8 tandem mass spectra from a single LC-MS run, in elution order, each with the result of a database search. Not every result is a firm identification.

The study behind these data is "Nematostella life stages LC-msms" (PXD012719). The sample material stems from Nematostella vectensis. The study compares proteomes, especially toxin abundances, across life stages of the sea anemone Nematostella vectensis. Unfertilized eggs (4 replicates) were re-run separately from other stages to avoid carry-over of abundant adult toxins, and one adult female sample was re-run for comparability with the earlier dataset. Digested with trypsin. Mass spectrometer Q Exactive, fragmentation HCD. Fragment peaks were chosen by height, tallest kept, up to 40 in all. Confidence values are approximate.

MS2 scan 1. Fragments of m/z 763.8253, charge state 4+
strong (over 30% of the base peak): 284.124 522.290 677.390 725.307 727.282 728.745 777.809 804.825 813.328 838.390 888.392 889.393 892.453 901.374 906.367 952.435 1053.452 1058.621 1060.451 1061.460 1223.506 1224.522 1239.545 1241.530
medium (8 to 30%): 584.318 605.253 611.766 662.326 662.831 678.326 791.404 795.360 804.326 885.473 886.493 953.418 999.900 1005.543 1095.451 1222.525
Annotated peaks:
mz,ion
605.253,y11++
611.766,b11-NH3++
725.307,b6
727.282,y13++
777.809,y14++
804.326,y15-H2O++
804.825,y15-NH3++
813.328,y15++
838.390,b7
901.374,y8
906.367,y16++
952.435,b8
1095.451,y10
1222.525,b11-NH3
1239.545,b11
Top candidate: VNQHMDINTGEWATDENGHSMC[Carbamidomethyl]STSTK via the M+2 peak [0.90]
Explained intensity: 43%
Organism: Nematostella vectensis

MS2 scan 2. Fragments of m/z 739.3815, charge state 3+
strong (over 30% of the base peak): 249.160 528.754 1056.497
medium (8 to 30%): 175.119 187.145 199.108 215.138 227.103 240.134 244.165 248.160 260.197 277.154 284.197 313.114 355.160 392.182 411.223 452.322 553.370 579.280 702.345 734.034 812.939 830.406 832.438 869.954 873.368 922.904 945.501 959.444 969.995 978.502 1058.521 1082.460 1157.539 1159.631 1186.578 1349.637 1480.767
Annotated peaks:
mz,ion
187.145,internal LT-CO
199.108,internal TP
215.138,internal LT
227.103,internal PE
248.160,y2
249.160,a2
277.154,b2
355.160,internal PEQ
392.182,b3
411.223,y3
452.322,internal KPLL
528.754,y8++
579.280,y9++
702.345,y5
830.406,y6
945.501,b8
959.444,y7
969.995,y16++
1056.497,y8
1157.539,y9
1159.631,b10
1480.767,y12
Top candidate: YLDSQKPLLTPEQYQYTK via the M+1 peak [0.99]
Explained intensity: 71%
Organism: Nematostella vectensis

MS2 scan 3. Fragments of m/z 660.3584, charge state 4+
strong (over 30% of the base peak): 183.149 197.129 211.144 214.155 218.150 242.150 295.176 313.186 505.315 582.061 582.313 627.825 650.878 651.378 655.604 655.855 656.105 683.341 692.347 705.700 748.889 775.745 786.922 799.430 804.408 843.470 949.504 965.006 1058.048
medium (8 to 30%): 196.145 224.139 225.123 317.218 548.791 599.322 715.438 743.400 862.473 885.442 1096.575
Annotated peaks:
mz,ion
183.149,internal PI-CO
211.144,internal PI
214.155,a2
218.150,y2
224.139,b2-H2O
225.123,b2-NH3
242.150,b2
295.176,b3-H2O
313.186,b3
317.218,y3
505.315,b5-H2O
582.061,y20++++
582.313,y20++++ isotope
655.604,prec-H2O++++
655.855,prec-NH3++++
656.105,prec-NH3++++ isotope
705.700,y18+++
715.438,y7
743.400,y19+++
775.745,y20+++
786.922,y14++
799.430,y21+++
843.470,y15++
949.504,y9-H2O
965.006,y17++
1058.048,y18++
Top candidate: QLAPIWDQLGEKYKDHADIVVAK via the M+1 peak [0.90]
Explained intensity: 69%
Organism: Nematostella vectensis

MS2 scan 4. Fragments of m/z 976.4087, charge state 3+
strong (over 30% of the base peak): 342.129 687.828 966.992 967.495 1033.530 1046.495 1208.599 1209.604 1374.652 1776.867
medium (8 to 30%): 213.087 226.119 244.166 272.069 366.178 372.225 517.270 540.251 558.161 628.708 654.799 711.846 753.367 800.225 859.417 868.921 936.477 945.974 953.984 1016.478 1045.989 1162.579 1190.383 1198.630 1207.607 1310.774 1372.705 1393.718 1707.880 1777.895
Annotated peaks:
mz,ion
272.069,b2-NH3
342.129,internal PDE
517.270,y9++
558.161,b5
687.828,y12++
936.477,y8
1033.530,y9
1162.579,y10
1190.383,b11
1374.652,y12
Top candidate: C[Carbamidomethyl]QDN[Ammonia-loss]GDGSC[Carbamidomethyl]NVTYVPDEPGEYNINVK [0.15]; else C[Carbamidomethyl]Q[Ammonia-loss]DNGDGSC[Carbamidomethyl]NVTYVPDEPGEYNINVK [0.15]; else C[Carbamidomethyl]QDNGDGSC[Carbamidomethyl]N[Ammonia-loss]VTYVPDEPGEYNINVK [0.10]

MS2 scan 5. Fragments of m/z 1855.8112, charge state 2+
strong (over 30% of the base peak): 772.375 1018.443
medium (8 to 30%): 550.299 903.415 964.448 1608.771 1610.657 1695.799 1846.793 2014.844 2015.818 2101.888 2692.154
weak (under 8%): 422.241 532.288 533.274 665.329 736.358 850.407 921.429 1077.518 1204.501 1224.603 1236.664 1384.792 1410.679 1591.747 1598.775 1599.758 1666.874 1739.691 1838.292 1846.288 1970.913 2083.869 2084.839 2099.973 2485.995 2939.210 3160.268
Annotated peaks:
mz,ion
422.241,y3
532.288,y4-H2O
533.274,y4-NH3
550.299,y4
665.329,y5
736.358,y6
772.375,b7
850.407,y7
903.415,b8
964.448,y8
1018.443,b9
1077.518,y9
1204.501,b11
1224.603,y10
1410.679,y12
1591.747,y14-NH3
1608.771,y14
1610.657,b14
1695.799,y15
1739.691,b15
1846.288,prec-H2O++
1846.793,prec-NH3++
1970.913,y17
2014.844,b17
2083.869,b18-H2O
2084.839,b18-NH3
2099.973,y18
2101.888,b18
2485.995,b22
2692.154,y23
3160.268,b28
Top candidate: LRGLC[Carbamidomethyl]GDMN[Deamidated]GEQYDEFQSPTGEFLNNADQFQK via the M+1 peak [0.90]
Explained intensity: 87%
Organism: Nematostella vectensis

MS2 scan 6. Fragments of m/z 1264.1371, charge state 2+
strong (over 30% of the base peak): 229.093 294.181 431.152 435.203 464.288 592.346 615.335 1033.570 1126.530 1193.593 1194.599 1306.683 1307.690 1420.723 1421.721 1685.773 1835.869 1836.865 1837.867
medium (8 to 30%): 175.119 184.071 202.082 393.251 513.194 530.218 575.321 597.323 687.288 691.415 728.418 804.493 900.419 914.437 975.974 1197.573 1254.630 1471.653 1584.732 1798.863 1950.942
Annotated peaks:
mz,ion
175.119,y1
435.203,y3
597.323,b6-H2O
615.335,b6
687.288,y5
728.418,b7
1126.530,y9
1197.573,y10
1254.630,prec-H2O++
1471.653,y12
1584.732,y13
1685.773,y14
1798.863,y15
Top candidate: TDLTALILTLC[Carbamidomethyl]NAPDKVHDMER via the M+1 peak [0.99]
Explained intensity: 26%
Organism: Nematostella vectensis

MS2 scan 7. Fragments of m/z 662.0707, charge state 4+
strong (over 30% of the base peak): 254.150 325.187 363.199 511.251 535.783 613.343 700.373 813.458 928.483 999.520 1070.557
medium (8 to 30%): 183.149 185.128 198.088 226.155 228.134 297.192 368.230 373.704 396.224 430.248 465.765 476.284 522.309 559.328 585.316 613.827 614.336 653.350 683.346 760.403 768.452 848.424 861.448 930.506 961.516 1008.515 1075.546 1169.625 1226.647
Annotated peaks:
mz,ion
185.128,b2
368.230,a4
396.224,b4
559.328,y5
760.403,y7
861.448,y8
1008.515,y9
Top candidate: AINPESGFFGVC[Carbamidomethyl]PGTTFTSNPIAMK via the M+2 peak [0.85]
Explained intensity: 11%
Organism: Nematostella vectensis

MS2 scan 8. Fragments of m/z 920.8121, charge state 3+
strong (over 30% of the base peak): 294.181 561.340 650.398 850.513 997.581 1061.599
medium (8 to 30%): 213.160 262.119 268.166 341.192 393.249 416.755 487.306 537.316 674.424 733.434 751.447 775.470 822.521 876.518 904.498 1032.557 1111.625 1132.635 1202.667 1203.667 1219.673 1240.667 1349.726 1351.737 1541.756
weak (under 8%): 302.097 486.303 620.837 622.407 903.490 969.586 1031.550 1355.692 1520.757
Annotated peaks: no assignments
Top candidate: unknown